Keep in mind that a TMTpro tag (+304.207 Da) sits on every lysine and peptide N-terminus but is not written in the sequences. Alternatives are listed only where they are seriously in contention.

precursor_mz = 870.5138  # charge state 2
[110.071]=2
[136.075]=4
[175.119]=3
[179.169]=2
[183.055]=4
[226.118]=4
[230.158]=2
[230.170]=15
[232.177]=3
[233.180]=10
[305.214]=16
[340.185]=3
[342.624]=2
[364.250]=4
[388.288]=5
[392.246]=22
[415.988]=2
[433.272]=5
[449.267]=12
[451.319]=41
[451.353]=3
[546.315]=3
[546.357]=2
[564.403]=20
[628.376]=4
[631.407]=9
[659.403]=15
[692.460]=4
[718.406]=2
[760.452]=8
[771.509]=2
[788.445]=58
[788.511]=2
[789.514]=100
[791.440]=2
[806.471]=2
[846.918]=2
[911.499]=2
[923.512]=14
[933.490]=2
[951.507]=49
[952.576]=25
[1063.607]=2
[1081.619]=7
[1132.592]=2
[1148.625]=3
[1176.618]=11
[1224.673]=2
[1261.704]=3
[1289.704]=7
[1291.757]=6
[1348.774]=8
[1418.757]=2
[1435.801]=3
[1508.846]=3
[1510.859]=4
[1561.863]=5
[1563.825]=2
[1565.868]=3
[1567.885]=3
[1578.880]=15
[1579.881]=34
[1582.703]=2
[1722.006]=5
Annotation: 451.319 y1, 564.403 y2, 692.460 y3, 789.514 y4, 952.576 y5, 1081.619 y6, 1291.757 y8, 1348.774 y9, 392.246 b1, 449.267 b2, 546.315 b3, 659.403 b4, 788.445 b5, 951.507 b6, 1176.618 b8, 1289.704 b9, 1063.607 y6-H2O, 933.490 b6-H2O, 364.250 a1, 631.407 a4, 760.452 a5, 923.512 a6, 1148.625 a8, 1261.704 a9, 226.118 PQ internal, 340.185 PLE internal, 136.075 Y immonium, 305.214 tag ion
Sequence: SGPLEYPQLK 0.99
Calculated mass: 1739.0115 Da
Precursor error: +0.9 ppm
Bond coverage: 9 of 9
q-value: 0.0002

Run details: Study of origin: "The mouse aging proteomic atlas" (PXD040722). This sample is of Mus musculus origin. Recorded for this sample: strain: C57BL/6J; genotype: wild type; mixed in run: ages 6, 15, 24 and 30 months. Proteolysis was carried out with trypsin. MS instrument: Orbitrap Fusion Lumos.